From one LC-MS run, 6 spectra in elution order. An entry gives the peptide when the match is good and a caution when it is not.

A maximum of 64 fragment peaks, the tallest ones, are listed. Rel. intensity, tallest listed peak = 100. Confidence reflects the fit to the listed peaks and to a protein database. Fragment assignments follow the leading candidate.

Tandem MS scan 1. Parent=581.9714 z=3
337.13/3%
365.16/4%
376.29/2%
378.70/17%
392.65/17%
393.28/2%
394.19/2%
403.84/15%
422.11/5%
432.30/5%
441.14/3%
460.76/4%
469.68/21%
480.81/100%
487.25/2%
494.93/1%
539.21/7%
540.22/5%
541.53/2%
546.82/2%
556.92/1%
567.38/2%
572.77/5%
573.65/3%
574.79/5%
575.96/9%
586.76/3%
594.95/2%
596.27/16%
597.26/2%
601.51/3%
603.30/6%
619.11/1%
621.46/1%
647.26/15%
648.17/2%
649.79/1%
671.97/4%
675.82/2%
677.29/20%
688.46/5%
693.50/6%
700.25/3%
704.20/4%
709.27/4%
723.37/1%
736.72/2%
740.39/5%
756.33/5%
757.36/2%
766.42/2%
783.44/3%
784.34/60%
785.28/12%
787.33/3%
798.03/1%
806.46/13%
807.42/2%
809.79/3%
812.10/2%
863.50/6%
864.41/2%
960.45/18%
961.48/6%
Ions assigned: y5 (539.21); y6 +G (596.27); y7 +I (709.27); y8 +P (806.46); y8 2+ (403.84); y9 +G (863.50); y10 +P (960.45); y10 2+ (480.81); y14 2+ (671.97); b5 (647.26); b6 +H (784.34); b6 2+ (392.65); b7 2+ +P (441.14); b8 2+ +G (469.68); b10 2+ +PI (574.79); b11 2+ +G (603.30); b6-H2O (766.42); p-H2O 3+ (575.96); y6 M+1 (597.26); b5 M+1 (648.17); y8 M+1 (807.42); y9 M+1 (864.41); y10 M+1 (961.48)
Shortlist:
1. (tmt)-DGTSGHPGPIGPP(ox)GPR (65%)
2. anything else (35%)
Measured neutral mass: 1742.892 Da

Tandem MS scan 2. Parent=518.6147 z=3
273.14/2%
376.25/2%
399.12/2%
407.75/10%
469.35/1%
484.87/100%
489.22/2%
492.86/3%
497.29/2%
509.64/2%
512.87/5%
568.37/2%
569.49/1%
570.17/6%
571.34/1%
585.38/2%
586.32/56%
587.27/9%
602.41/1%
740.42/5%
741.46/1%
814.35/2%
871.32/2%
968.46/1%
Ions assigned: y6 (570.17); y8 +PM(ox) (814.35); y8 2+ (407.75); y9 +G (871.32); y10 +P (968.46); y10 2+ (484.87); b4 (586.32); b6 +PG (740.42); b8 2+ +PM(ox) (492.86); y6 M+1 (571.34); b4 M+1 (587.27); b6 M+1 (741.46)
Shortlist:
1. (tmt)-GISVPGPM(ox)GPSGPR (60%)
2. (tmt)-GISVPGP(ox)MGPSGPR (30%)
Measured neutral mass: 1552.822 Da

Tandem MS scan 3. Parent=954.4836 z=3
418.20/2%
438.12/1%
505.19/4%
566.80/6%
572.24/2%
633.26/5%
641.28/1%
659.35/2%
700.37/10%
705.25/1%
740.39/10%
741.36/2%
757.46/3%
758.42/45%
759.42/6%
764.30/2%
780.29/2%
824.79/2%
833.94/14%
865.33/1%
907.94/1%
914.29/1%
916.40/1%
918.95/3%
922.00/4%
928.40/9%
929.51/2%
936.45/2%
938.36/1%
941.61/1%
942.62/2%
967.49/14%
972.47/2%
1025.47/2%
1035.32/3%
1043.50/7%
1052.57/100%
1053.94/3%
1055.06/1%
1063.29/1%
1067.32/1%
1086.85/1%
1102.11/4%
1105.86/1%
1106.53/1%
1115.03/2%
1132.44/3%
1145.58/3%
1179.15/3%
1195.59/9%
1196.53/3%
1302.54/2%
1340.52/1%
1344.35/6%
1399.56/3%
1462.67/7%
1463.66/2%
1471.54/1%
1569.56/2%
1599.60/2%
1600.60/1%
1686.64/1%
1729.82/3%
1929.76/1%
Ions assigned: y5 (505.19); y7 +GA (633.26); y8 +M (764.30); y11 +P(ox)GT (1035.32); y12 +P (1132.44); y12 2+ (566.80); y14 +P(ox)G (1302.54); y15 +P (1399.56); y15 2+ (700.37); y18 2+ +PP(ox)G (833.94); y20 2+ +P(ox)G (918.95); y21 2+ +P (967.49); y23 2+ +P(ox)G (1052.57); y24 2+ +V (1102.11); y25 2+ +S (1145.58); b3 +(tmt)-QTI (572.24); b4 +S (659.35); b5 +V (758.42); b7 +P(ox)G (928.40); b8 +P (1025.47); b10 +P(ox)G (1195.59); b13 +PP(ox)G (1462.67); b16 +PP(ox)G (1729.82); b23 2+ (1179.15); b27 2+ (1344.35); y23-H2O 2+ (1043.50); b5-H2O (740.39); b5-H2O M+1 (741.36); b5 M+1 (759.42); b7 M+1 (929.51); b10 M+1 (1196.53); b13 M+1 (1463.66)
Shortlist:
1. (tmt)-QTISVP(ox)GPP(ox)GPP(ox)GPP(ox)GPP(ox)GTMGASSGVR (65%)
2. anything else (35%)
Measured neutral mass: 2860.429 Da

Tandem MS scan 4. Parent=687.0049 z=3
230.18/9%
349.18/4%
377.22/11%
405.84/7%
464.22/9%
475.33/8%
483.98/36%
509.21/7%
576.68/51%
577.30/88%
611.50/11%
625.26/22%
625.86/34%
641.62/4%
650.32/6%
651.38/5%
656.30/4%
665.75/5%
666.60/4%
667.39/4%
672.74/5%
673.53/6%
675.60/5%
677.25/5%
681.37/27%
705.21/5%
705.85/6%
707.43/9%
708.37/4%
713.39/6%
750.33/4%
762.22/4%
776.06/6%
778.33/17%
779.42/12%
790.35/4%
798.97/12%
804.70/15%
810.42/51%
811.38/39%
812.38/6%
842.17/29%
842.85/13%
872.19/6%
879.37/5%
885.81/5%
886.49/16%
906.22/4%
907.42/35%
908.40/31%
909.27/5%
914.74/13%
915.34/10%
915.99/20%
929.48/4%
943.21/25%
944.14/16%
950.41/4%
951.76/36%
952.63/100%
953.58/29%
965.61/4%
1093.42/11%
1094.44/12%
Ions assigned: y5 (509.21); y6 +F (656.30); y7 +G (713.39); y8 +P (810.42); y8 2+ (405.84); y9 2+ +R (483.98); y11 2+ +GQ(deam) (576.68); y14 2+ +GAE (705.21); y16 2+ +SW (842.17); b1 +(tmt)-F (377.22); b2 +S (464.22); b3 +W (650.32); b4 +G (707.43); b5 +A (778.33); b6 +E (907.42); b8 +GQ(deam) (1093.42); b9 2+ +R (625.26); b12 2+ +PGF (776.06); b13 2+ +G (804.70); b14 2+ +Y (885.81); b15 2+ +G (914.74); b16 2+ +G (943.21); a1 (349.18); p-H2O 3+ (681.37); b4 M+1 (708.37)
Shortlist:
1. (tmt)-FSWGAEGQ(deam)RPGFGYGGR (90%)
Formula: C91[13C]4H132N25[15N]O26 | Backbone bonds with an ion: 15 of 16 | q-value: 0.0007 | Measured neutral mass: 2057.993 Da

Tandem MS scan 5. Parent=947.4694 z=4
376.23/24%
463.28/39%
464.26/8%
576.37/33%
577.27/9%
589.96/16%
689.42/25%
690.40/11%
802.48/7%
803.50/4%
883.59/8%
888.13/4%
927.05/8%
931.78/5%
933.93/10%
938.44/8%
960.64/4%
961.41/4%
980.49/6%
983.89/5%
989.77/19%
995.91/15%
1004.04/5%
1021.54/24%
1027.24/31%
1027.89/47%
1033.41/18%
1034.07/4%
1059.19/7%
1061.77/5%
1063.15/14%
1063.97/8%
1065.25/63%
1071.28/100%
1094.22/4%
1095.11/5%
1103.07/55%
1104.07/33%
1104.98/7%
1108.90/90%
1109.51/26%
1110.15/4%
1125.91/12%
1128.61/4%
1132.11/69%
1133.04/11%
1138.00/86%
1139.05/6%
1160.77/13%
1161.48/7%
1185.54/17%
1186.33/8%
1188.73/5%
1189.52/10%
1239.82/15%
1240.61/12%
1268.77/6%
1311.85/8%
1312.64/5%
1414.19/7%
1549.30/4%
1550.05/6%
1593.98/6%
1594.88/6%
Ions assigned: y1 +K(tmt) (376.23); y2 +S (463.28); y3 +I (576.37); y4 +L (689.42); y5 +L (802.48); y7 +GT (960.64); b15 2+ (1004.04); b19 2+ (1160.77); b20 2+ +G (1189.52); b21 2+ +T (1239.82); b22 2+ +G (1268.77); b25 2+ +SGM(ox) (1414.19); b17-H2O 2+ (1095.11); y2 M+1 (464.26); y3 M+1 (577.27); y4 M+1 (690.40); y5 M+1 (803.50)
Shortlist:
1. (tmt)-EAESC(cam)DC(cam)LQGFQ(deam)LTHSLGGGTGSGM(ox)GTLLISK(tmt) (25%)
2. (tmt)-EAESC(cam)DC(cam)LQGFQ(deam)LTHSLGGGTGSGM(ox)GTLLLSK(tmt) (25%)
3. (tmt)-EAESC(cam)DC(cam)LQGFQLTHSLGGGTGSGM(ox)GTLLISK(tmt) with an M+1 precursor (20%)
4. (tmt)-EAESC(cam)DC(cam)LQ(deam)GFQLTHSLGGGTGSGM(ox)GTLLISK(tmt) (10%)
5. anything else (20%)
Measured neutral mass: 3785.848 Da

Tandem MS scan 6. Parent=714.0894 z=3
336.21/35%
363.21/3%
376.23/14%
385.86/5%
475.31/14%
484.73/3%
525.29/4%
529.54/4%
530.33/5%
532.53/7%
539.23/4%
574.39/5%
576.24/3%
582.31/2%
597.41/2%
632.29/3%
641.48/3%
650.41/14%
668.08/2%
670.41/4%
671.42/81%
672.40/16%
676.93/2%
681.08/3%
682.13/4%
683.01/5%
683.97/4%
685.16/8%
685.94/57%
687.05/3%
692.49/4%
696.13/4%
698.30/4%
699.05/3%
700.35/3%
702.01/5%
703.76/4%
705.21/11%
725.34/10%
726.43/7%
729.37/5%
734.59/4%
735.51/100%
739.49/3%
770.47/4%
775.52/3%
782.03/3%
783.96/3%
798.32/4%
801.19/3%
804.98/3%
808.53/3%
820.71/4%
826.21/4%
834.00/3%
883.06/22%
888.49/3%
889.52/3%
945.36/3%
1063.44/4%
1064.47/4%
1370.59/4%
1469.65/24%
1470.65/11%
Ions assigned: y1 +K(tmt) (376.23); y2 +V (475.31); y3 +V (574.39); y4 +P (671.42); y4 2+ (336.21); y5 +V (770.47); y5 2+ (385.86); y13 2+ (808.53); b5 (525.29); b6 +G (582.31); b8 +SE (798.32); b12 2+ (650.41); b13 +A (1370.59); b13 2+ (685.94); b14 +V (1469.65); b14 2+ (735.51); b15 2+ +P (783.96); b17 2+ +VV (883.06); y4 M+1 (672.40); b14 M+1 (1470.65)
Shortlist:
1. VLQALGSEPIQYAVPVVK(tmt) (90%)
Formula: C97[13C]4H167N22[15N]O27 | Backbone bonds with an ion: 9 of 17 | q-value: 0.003 | Measured neutral mass: 2139.246 Da

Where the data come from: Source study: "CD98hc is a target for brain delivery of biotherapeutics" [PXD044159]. This sample is of Homo sapiens origin. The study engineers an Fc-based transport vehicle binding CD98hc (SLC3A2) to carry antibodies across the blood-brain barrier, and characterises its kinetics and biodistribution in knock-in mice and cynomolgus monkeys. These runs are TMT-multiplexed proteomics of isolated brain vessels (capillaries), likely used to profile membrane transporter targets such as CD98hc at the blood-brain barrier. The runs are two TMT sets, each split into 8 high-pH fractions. Protein digestion was performed with trypsin. Mass spectrometer Orbitrap Fusion, fragmentation CID. Fragment masses are of low resolution, good to about 0.5 m/z.